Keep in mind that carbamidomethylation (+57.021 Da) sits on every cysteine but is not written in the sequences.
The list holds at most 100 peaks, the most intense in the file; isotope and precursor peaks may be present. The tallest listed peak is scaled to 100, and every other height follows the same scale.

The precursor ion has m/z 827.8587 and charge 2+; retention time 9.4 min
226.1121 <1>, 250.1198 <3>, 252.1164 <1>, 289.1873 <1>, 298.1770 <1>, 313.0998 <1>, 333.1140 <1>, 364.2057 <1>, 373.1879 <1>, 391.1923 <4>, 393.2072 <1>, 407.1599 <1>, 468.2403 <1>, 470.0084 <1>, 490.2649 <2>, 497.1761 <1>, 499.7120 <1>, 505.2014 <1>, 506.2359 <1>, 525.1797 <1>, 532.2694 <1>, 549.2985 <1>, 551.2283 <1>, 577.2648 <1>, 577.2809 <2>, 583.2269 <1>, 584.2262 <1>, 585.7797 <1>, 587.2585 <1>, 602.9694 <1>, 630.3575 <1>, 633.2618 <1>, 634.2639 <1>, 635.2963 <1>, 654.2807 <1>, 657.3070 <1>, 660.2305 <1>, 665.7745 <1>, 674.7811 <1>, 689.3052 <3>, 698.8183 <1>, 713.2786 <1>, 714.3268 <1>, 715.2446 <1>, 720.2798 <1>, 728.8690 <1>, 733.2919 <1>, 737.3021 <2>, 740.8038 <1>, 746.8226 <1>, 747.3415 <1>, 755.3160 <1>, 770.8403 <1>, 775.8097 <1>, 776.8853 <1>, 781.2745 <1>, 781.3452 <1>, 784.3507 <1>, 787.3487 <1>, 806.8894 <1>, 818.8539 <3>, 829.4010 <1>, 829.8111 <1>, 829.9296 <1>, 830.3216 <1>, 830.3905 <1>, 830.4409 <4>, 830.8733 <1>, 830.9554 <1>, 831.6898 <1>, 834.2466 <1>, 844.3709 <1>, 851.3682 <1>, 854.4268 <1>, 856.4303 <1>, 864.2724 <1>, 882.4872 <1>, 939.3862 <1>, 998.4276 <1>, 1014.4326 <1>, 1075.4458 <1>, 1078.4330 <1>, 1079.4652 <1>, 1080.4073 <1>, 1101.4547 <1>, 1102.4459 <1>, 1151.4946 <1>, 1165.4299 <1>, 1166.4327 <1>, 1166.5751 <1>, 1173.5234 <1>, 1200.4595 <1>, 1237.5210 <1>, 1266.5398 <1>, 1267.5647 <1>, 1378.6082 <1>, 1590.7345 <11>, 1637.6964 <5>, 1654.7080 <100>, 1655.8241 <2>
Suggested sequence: NYLVSGM(ox)HCAGCAAK, 0.90
Formula: C67H107N21O22S3
Calculated mass: 1653.7062 Da
Precursor error: -2.0 ppm
Intensity explained: 66%
Neutral mass: 1653.703 Da
Stretches of unproven order: S5-M7, G11-C12, A13-K15
Peak assignments: 1654.7080 precursor | 391.1923 b3 | 818.8539 precursor-18^2 | 689.3052 y13^2 | 250.1198 a2 | 490.2649 b4 | 577.2809 y6 | 737.3021 y7 | 583.2269 y11^2 | 1078.4330 b9 | 720.2798 y7-17 | 506.2359 y5 | 1101.4547 y11-64 | 770.8403 y14^2 | 289.1873 y3 | 551.2283 y11-64^2 | 657.3070 y13-64^2 | 781.3452 b7 | 373.1879 b3-18 | 1014.4326 b9-64 | 1165.4299 y11

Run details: The origin of the sample is Akkermansia muciniphila ATCC BAA-835. Conditions of this sample: strain: ATCC BAA-835; treatment: monoculture; medium: BHI base medium; material: cell pellet; time: 24 h. Cleavage enzyme: trypsin. MS used: timsTOF Pro.